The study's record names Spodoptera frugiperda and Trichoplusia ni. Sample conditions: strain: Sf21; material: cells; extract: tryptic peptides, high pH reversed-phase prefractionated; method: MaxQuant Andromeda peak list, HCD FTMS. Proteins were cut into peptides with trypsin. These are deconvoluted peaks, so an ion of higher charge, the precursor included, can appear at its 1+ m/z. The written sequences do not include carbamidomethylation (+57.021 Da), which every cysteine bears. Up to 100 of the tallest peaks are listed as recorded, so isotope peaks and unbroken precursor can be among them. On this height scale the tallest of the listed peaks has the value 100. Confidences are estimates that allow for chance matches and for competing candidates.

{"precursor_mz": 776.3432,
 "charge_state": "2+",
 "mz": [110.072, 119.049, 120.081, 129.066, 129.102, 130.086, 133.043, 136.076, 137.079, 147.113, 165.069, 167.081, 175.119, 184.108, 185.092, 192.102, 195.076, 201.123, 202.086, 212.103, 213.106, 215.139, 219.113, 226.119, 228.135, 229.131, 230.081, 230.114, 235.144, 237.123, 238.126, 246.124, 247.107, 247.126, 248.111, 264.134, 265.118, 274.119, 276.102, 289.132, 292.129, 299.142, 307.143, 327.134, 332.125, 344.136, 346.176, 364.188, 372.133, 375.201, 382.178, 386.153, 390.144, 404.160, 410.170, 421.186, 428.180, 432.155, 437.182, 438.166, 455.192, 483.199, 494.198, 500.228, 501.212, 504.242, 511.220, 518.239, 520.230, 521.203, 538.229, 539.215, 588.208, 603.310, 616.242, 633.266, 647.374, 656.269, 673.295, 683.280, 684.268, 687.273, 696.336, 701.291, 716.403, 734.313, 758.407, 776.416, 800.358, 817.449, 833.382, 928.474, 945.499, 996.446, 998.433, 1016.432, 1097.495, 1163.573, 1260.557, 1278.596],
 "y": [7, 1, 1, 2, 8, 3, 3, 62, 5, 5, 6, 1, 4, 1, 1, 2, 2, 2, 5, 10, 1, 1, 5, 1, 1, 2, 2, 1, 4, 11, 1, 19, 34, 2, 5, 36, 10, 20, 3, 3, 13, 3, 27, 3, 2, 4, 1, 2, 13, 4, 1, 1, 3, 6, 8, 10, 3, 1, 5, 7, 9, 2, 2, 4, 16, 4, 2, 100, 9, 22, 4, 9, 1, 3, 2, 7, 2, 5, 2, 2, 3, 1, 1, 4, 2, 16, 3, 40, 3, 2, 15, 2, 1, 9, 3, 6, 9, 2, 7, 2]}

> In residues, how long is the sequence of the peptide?
It has 12 residues.

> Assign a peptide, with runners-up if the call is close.
QYYTYVTDPNCK
ID confidence: very high

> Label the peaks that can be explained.
518.239,y4
136.076,imm(Y)
264.134,a2
247.107,int(YT-H2O)
307.143,y2
274.119,b2-H2O
501.212,y4-NH3
734.313,y6
833.382,y7
292.129,b2
372.133,int(PNC)
237.123,int(YT-CO)
265.118,int(YT)
421.186,y3
212.103,int(PN)
996.446,y8
539.215,b4-NH3
455.192,b3
1097.495,y9
129.102,y1-H2O
410.170,int(YYT-H2O)
438.166,b3-NH3
633.266,y5
1260.557,y10
1016.432,b8-H2O
404.160,y3-NH3
147.113,y1
248.111,int(YT-H2O) M+1
137.079,imm(Y) M+1
437.182,b3-H2O
701.291,b5-H2O
500.228,y4-H2O
538.229,b4-H2O
800.358,b6-H2O
130.086,y1-NH3
289.132,y2-H2O
428.180,int(YYT)
133.043,imm(C(cam))
327.134,int(YY)
364.188,int(TYV)
616.242,y5-NH3
201.123,int(VT)
238.126,int(YT-CO) M+1
346.176,int(TYV-H2O)
184.108,int(PN-CO)
213.106,int(PN) M+1

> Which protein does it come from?
Phosphatidylserine synthase (LOC118273108, A0A9R0EMZ2, Spodoptera frugiperda), residues 339 to 350 (not unique: other genes encoding it, 2).

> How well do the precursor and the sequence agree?
The calculated m/z equals 776.3428; accordingly, the error equals +0.5 ppm.

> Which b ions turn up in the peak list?
b2 and b3.